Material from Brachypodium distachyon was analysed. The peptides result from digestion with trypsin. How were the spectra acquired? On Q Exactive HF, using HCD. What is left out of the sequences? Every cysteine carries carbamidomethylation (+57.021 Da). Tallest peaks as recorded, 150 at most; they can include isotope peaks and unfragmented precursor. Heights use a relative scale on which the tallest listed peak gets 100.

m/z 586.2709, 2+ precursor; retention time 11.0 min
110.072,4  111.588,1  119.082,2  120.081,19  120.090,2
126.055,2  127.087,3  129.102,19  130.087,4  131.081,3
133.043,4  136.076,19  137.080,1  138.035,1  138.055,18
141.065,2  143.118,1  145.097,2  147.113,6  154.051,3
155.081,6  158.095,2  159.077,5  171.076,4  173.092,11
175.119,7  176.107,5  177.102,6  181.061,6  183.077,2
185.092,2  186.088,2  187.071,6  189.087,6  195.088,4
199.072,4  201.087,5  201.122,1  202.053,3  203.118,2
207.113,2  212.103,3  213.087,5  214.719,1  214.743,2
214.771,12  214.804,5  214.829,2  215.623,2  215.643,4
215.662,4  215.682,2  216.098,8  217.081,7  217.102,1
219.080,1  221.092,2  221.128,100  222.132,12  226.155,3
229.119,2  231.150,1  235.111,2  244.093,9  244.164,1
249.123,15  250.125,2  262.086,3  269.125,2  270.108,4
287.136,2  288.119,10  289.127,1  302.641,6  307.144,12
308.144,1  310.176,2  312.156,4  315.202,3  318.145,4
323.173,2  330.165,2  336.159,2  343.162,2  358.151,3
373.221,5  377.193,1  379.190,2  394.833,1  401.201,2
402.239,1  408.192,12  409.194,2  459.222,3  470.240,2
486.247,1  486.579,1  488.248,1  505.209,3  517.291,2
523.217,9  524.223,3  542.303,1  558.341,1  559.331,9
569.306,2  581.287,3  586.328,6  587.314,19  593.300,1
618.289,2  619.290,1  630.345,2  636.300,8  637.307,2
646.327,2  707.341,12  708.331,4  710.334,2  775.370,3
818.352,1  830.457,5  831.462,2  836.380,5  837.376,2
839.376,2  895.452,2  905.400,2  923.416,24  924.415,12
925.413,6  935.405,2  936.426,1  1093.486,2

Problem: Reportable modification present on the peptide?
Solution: None.

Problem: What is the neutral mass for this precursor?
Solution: A neutral mass of 1170.527 Da follows from (m/z − 1.00728) × 2.

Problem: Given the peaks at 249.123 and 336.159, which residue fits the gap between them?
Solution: Peak-to-peak difference 87.036; matches serine (S), residue mass 87.032.

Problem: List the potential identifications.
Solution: TFSEALDTCK, probability 99%

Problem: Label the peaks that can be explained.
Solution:
immonium F	120.08
y(1)-H2O	129.10
y(1)-NH3	130.09
immonium C(cam)	133.04
y(1)	147.11
EA-CO internal	173.09
EA-H2O internal	183.08
SE-CO internal	189.09
SE-H2O internal	199.07
EA internal	201.09
LD-CO internal	201.12
SE internal	217.08
a(2)	221.13
a(2) 13C	222.13
LD internal	229.12
b(2)	249.12
b(2) 13C	250.13
TC internal	262.09
SEA-H2O internal	270.11
SEA internal	288.12
y(2)	307.14
LDT-H2O internal	312.16
b(3)-H2O	318.15
LDT internal	330.17
b(3)	336.16
SEAL internal	401.20
y(3)	408.19
y(3) 13C	409.19
y(4)-H2O	505.21
y(4)	523.22
y(4) 13C	524.22
y(5)-H2O	618.29
y(5)-H2O 13C	619.29
y(5)	636.30
y(5) 13C	637.31
y(6)	707.34
y(7)	836.38
y(7) 13C	837.38
y(8)-H2O	905.40
y(8)	923.42
y(8) 13C	924.42
y(8) 13C2	925.41
Another precursor seems to contribute: DAGVTVVESPAK, charge 2, m/z 586.81; its peaks: b(2) 187.07, b(3) 244.09, y(3) 315.20, b(4) 343.16, y(6) 630.35, y(8) 830.46